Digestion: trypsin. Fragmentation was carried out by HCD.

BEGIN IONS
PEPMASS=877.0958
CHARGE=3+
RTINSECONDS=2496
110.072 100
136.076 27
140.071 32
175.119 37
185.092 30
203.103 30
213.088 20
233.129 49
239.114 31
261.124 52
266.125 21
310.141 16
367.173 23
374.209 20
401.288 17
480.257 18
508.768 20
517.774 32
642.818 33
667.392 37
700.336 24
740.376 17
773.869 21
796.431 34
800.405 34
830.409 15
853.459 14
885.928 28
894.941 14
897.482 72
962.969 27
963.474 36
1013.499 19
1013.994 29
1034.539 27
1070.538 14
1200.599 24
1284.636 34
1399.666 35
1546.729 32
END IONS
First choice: ETPYLTHQIFN[Deamidated]SYHTEHELLR 99%
Modifications: deamidation on N11
Formula: C119H173N31O37
Error: +1.8 ppm
Share of listed intensity explained: 86%
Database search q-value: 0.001
Observed mass: 2628.266 Da
Ions assigned:
110.07 → immonium H
897.48 → y7
261.12 → int PY
233.13 → int PY-CO
667.39 → y5
175.12 → y1
963.47 → y15++ isotope
1399.67 → y11
796.43 → y6
1284.64 → y10
642.82 → y10++
517.77 → y8++
1546.73 → y12
239.11 → int TH
203.10 → a2
1013.99 → y16++ isotope
885.93 → y14-NH3++
962.97 → y15++
1034.54 → y8
136.08 → immonium Y
700.34 → y11++
367.17 → int THQ
266.13 → int HQ
773.87 → y12++
213.09 → b2-H2O
508.77 → y8-H2O++
374.21 → int PYL
1013.50 → y16++
480.26 → int LTHQ
401.29 → y3
740.38 → int PYLTHQ
310.14 → b3-H2O
830.41 → y13++